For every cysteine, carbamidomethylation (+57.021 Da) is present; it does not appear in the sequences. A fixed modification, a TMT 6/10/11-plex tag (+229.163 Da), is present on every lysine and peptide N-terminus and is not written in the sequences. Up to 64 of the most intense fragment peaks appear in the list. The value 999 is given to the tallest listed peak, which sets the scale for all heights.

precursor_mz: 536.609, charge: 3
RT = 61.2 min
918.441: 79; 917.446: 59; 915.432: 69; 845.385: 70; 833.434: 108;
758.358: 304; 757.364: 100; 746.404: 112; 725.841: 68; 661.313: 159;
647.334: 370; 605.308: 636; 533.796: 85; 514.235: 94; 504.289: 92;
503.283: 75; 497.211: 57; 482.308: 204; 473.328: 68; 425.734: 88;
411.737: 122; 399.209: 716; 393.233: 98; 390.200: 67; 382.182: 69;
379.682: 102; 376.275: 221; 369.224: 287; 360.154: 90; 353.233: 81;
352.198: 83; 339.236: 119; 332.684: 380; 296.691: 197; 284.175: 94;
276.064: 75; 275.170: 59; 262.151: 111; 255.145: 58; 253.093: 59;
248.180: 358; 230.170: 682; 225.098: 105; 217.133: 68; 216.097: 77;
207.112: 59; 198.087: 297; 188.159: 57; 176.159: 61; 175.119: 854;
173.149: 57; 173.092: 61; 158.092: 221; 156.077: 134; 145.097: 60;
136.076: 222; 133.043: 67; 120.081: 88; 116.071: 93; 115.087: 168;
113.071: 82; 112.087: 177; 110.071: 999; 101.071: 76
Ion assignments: 175.119 = y1; 262.151 = y2; 399.209 = y3; 514.235 = y4; 758.358 = y6; 379.682 = y6 2+; 845.385 = y7; 393.233 = b1; 275.170 = b2 2+; 332.684 = b3 2+; 425.734 = b5 2+; 605.308 = b8 2+; 158.092 = y1-NH3; 382.182 = y3-NH3; 497.211 = y4-NH3; 647.334 = b3-NH3; 746.404 = b4-NH3; 833.434 = b5-NH3; 225.098 = internal HS; 253.093 = internal DH; 360.154 = internal PFD; 110.071 = H immonium; 112.087 = R-NH3 immonium; 120.081 = F immonium; 136.076 = Y immonium; 230.170 = tag ion
Sequences that fit: {"YRDVSPFDHSR": "near certain"}
Calculated monoisotopic mass: 1606.8055 Da
Bonds covered: 9 of 10
Order not shown by the fragments: P6-F7

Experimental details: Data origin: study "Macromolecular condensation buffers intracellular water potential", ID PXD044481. The sample under study is from Mus musculus. Experimental condition: material: primary lung fibroblasts; tmt channels: control, hypoosmotic, hyperosmotic, low temperature, high temperature (duplicates) mixed in one run. Proteins were subjected to digestion with trypsin. The instrument in this experiment was Q Exactive; ions were fragmented by HCD.